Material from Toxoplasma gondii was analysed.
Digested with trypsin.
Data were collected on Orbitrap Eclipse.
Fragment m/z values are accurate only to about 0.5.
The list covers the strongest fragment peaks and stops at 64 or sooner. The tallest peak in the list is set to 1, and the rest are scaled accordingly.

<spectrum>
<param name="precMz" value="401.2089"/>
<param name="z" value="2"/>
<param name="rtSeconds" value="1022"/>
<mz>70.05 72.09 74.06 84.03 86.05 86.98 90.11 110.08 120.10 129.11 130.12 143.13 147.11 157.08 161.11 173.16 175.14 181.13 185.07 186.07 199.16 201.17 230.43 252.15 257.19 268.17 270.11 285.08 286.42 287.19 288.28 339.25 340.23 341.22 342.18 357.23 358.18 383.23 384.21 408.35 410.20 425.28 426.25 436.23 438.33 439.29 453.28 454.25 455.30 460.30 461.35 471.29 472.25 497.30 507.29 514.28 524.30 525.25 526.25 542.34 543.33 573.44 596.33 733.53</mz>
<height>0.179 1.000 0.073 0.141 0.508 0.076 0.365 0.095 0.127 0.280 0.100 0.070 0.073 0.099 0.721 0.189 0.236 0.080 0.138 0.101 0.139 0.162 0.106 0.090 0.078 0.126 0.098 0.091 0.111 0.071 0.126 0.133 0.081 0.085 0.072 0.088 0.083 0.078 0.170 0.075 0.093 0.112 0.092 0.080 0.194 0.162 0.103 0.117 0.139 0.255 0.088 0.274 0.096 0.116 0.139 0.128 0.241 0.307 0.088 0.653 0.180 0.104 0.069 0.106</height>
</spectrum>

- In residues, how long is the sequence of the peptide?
  9 amino acid residues.

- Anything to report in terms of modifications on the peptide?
  The answer is no.

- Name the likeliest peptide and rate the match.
  SPTANAVAA 0.99

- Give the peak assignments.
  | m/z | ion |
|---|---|
| 70.05 | Imm-P |
| 72.09 | Imm-V |
| 90.11 | y1 |
| 143.13 | y2-H2O |
| 157.08 | a2 |
| 161.11 | y2 |
| 185.07 | b2 |
| 268.17 | b3-H2O |
| 339.25 | b4-H2O |
| 357.23 | b4 |
| 453.28 | b5-H2O |
| 454.25 | b5-NH3 |
| 471.29 | b5 |
| 472.25 | b5 iso1 |
| 524.30 | b6-H2O |
| 525.25 | b6-NH3 |
| 526.25 | b6-NH3 iso1 |
| 542.34 | b6 |
| 543.33 | b6 iso1 |

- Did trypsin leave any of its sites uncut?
  The peptide contains none.

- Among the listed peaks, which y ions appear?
  y1 and y2.

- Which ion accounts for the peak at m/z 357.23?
  The peak at m/z 357.23 is the ion b4, which here means the first 4 residues (SPTA), charge 1+.